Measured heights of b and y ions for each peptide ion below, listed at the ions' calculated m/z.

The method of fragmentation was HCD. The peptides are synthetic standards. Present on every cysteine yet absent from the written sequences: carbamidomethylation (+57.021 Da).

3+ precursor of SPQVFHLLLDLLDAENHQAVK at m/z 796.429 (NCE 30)
* 147.1128 -> 0.28 [y1]
* 185.0921 -> 0.15 [b2]
* 246.1812 -> 0.11 [y2]
* 313.1506 -> 0.21 [b3]
* 317.2183 -> 0.11 [y3]
* 405.2189 -> 0.18 [b7^2]
* 412.2191 -> 0.30 [b4]
* 413.2143 -> 0.07 [y7^2]
* 445.2769 -> 0.14 [y4]
* 448.7329 -> 0.28 [y8^2]
* 461.7609 -> 0.13 [b8^2]
* 506.2463 -> 0.17 [y9^2]
* 518.3029 -> 0.04 [b9^2]
* 559.2875 -> 0.06 [b5]
* 562.7884 -> 0.17 [y10^2]
* 575.8164 -> 1.00 [b10^2]
* 582.3358 -> 0.18 [y5]
* 619.3304 -> 0.17 [y11^2]
* 632.3585 -> 0.18 [b11^2]
* 676.8439 -> 0.06 [y12^2]
* 746.4139 -> 0.06 [b13^2]
* 789.9279 -> 0.13 [y14^2]
* 809.4304 -> 0.31 [b7]
* 825.4213 -> 0.25 [y7]
* 846.4700 -> 0.10 [y15^2]
* 896.4584 -> 0.45 [y8]
* 914.9995 -> 0.28 [y16^2]
* 922.5145 -> 0.30 [b8]
* 972.0047 -> 0.04 [b17^2]
* 988.5336 -> 0.34 [y17^2]
* 1011.4854 -> 0.99 [y9]
* 1035.5986 -> 0.17 [b9]
* 1036.0339 -> 0.13 [b18^2]
* 1038.0679 -> 0.15 [y18^2]
* 1071.5526 -> 0.23 [b19^2]
* 1102.0972 -> 0.06 [y19^2]
* 1121.0868 -> 0.14 [b20^2]
* 1124.5695 -> 0.38 [y10]
* 1150.6255 -> 0.63 [b10]
* 1237.6536 -> 0.10 [y11]
* 1263.7096 -> 0.27 [b11]
* 1352.6804 -> 0.11 [y12]
* 1465.7645 -> 0.10 [y13]

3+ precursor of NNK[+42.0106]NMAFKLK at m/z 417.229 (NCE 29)
* 147.1128 -> 0.70 [y1]
* 229.0931 -> 0.08 [b2]
* 260.1969 -> 0.65 [y2]
* 268.1837 -> 0.06 [y4^2]
* 303.7023 -> 0.14 [y5^2]
* 388.2918 -> 0.33 [y3]
* 399.1987 -> 0.33 [b3]
* 426.2440 -> 0.18 [y7^2]
* 511.2968 -> 0.34 [y8^2]
* 513.2416 -> 0.49 [b4]
* 535.3602 -> 1.00 [y4]
* 606.3973 -> 0.70 [y5]
* 644.2820 -> 0.09 [b5]
* 737.4379 -> 0.23 [y6]
* 851.4808 -> 0.25 [y7]

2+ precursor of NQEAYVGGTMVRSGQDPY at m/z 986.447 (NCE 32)
* 182.0812 -> 0.03 [y1]
* 243.1088 -> 0.95 [b2]
* 279.1339 -> 0.65 [y2]
* 372.1514 -> 0.79 [b3]
* 394.1609 -> 0.13 [y3]
* 443.1885 -> 0.69 [b4]
* 606.2518 -> 0.19 [b5]
* 705.3203 -> 0.05 [b6]
* 822.3741 -> 0.16 [y7]
* 921.4424 -> 0.07 [y8]
* 1052.4829 -> 0.10 [y9]
* 1153.5306 -> 0.08 [y10]
* 1210.5521 -> 0.20 [y11]
* 1267.5736 -> 1.00 [y12]
* 1306.6208 -> 0.04 [b12]
* 1366.6420 -> 0.50 [y13]
* 1529.7053 -> 0.22 [y14]
* 1600.7424 -> 0.12 [y15]
* 1693.7599 -> 0.10 [b16]
* 1729.7850 -> 0.08 [y16]

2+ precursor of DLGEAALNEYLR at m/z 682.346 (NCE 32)
* 175.1190 -> 0.17 [y1]
* 229.1183 -> 0.53 [b2]
* 286.1397 -> 0.35 [b3]
* 288.2030 -> 0.06 [y2]
* 415.1823 -> 0.12 [b4]
* 451.2664 -> 0.18 [y3]
* 486.2195 -> 0.08 [b5]
* 557.2566 -> 0.08 [b6]
* 580.3090 -> 0.14 [y4]
* 694.3519 -> 0.59 [y5]
* 807.4359 -> 0.68 [y6]
* 878.4730 -> 0.87 [y7]
* 949.5101 -> 1.00 [y8]
* 1078.5527 -> 0.15 [y9]
* 1135.5742 -> 0.68 [y10]

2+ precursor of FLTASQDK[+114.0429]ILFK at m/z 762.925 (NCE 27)
* 147.1128 -> 0.28 [y1]
* 261.1598 -> 0.62 [b2]
* 294.1812 -> 0.39 [y2]
* 362.2074 -> 0.34 [b3]
* 407.2653 -> 0.30 [y3]
* 433.2445 -> 0.05 [b4]
* 520.3494 -> 0.08 [y4]
* 546.8060 -> 0.22 [y8^2]
* 582.3246 -> 0.16 [y9^2]
* 632.8484 -> 1.00 [y10^2]
* 689.3904 -> 0.17 [y11^2]
* 689.8719 -> 0.09 [b11^2]
* 877.5142 -> 0.30 [y6]
* 1005.5728 -> 0.29 [y7]
* 1092.6047 -> 0.96 [y8]
* 1118.5841 -> 0.20 [b9]
* 1163.6418 -> 0.58 [y9]
* 1231.6681 -> 0.13 [b10]
* 1264.6896 -> 0.98 [y10]
* 1378.7366 -> 0.11 [b11]

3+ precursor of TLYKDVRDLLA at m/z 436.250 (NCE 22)
* 203.1390 -> 0.03 [y2]
* 215.1390 -> 0.15 [b2]
* 378.2024 -> 0.03 [b3]
* 465.2744 -> 0.01 [y8^2]
* 496.2640 -> 0.13 [b8^2]
* 546.8060 -> 0.31 [y9^2]
* 552.8060 -> 1.00 [b9^2]
* 587.3511 -> 0.02 [y5]
* 603.3481 -> 0.04 [y10^2]
* 609.3481 -> 0.72 [b10^2]
* 621.3243 -> 0.05 [b5]
* 801.4465 -> 0.02 [y7]
* 1104.6047 -> 0.01 [b9]

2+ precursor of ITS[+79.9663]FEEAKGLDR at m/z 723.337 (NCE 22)
* 175.1190 -> 0.46 [y1]
* 215.1390 -> 0.18 [b2]
* 290.1459 -> 0.11 [y2]
* 382.1374 -> 0.23 [b3]
* 460.2514 -> 0.63 [y4]
* 532.7722 -> 0.37 [y9^2]
* 588.3464 -> 0.19 [y5]
* 616.2714 -> 1.00 [y10^2]
* 658.2484 -> 0.22 [b5]
* 659.3835 -> 0.42 [y6]
* 666.7952 -> 0.55 [y11^2]
* 787.2910 -> 0.14 [b6]
* 788.4261 -> 0.43 [y7]
* 917.4687 -> 0.36 [y8]
* 986.4230 -> 0.12 [b8]
* 1064.5371 -> 0.44 [y9]
* 1271.5555 -> 0.25 [b11]

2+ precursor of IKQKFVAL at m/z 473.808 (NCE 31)
* 132.1019 -> 0.83 [y1]
* 203.1390 -> 0.97 [y2]
* 242.1863 -> 0.36 [b2]
* 302.2074 -> 0.12 [y3]
* 323.2078 -> 0.06 [b5^2]
* 370.2449 -> 0.23 [b3]
* 372.7420 -> 0.10 [b6^2]
* 408.2605 -> 0.18 [b7^2]
* 417.2658 -> 1.00 [y7^2]
* 449.2758 -> 0.05 [y4]
* 498.3398 -> 0.10 [b4]
* 577.3708 -> 0.32 [y5]
* 645.4083 -> 0.12 [b5]
* 705.4294 -> 0.70 [y6]
* 744.4767 -> 0.33 [b6]
* 815.5138 -> 0.32 [b7]
* 833.5244 -> 0.45 [y7]

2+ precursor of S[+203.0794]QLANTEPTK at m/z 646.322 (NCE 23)
* 147.1128 -> 0.04 [y1]
* 248.1605 -> 0.01 [y2]
* 345.2133 -> 0.33 [y3]
* 437.2375 -> 0.01 [y8^2]
* 474.2558 -> 0.09 [y4]
* 501.2667 -> 0.05 [y9^2]
* 575.3035 -> 0.10 [y5]
* 689.3464 -> 0.28 [y6]
* 760.3835 -> 0.64 [y7]
* 873.4677 -> 1.00 [y8]

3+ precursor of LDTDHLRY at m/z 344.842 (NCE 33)
* 182.0812 -> 0.08 [y1]
* 229.1183 -> 0.04 [b2]
* 294.6663 -> 1.00 [y4^2]
* 338.1823 -> 0.40 [y2]
* 348.1716 -> 0.03 [b6^2]
* 352.1797 -> 0.40 [y5^2]
* 402.7036 -> 0.33 [y6^2]
* 451.2664 -> 0.97 [y3]
* 460.2170 -> 0.36 [y7^2]
* 582.2518 -> 0.02 [b5]
* 588.3253 -> 0.90 [y4]
* 703.3522 -> 0.53 [y5]
* 804.3999 -> 0.03 [y6]

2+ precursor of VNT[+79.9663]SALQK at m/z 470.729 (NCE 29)
* 147.1128 -> 0.58 [y1]
* 214.1186 -> 0.76 [b2]
* 275.1714 -> 0.41 [y2]
* 388.2554 -> 0.46 [y3]
* 395.1326 -> 0.11 [b3]
* 421.1944 -> 0.19 [y7^2]
* 459.2926 -> 0.55 [y4]
* 546.3246 -> 0.90 [y5]
* 553.2018 -> 0.07 [b5]
* 727.3386 -> 0.34 [y6]
* 841.3815 -> 1.00 [y7]

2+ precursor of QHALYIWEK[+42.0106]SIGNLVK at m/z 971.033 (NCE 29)
* 147.1128 -> 0.16 [y1]
* 246.1812 -> 0.18 [y2]
* 266.1248 -> 0.73 [b2]
* 337.1619 -> 0.67 [b3]
* 359.2653 -> 0.07 [y3]
* 450.2459 -> 0.27 [b4]
* 473.3082 -> 0.13 [y4]
* 530.3297 -> 0.47 [y5]
* 613.3093 -> 0.38 [b5]
* 643.4138 -> 0.14 [y6]
* 726.3933 -> 0.29 [b6]
* 730.4457 -> 0.33 [y7]
* 900.5513 -> 0.32 [y8]
* 912.4727 -> 0.04 [b7]
* 1029.5939 -> 0.36 [y9]
* 1041.5153 -> 0.06 [b8]
* 1215.6732 -> 1.00 [y10]
* 1328.7573 -> 0.57 [y11]
* 1491.8206 -> 0.33 [y12]
* 1604.9047 -> 0.18 [y13]
* 1675.9418 -> 0.25 [y14]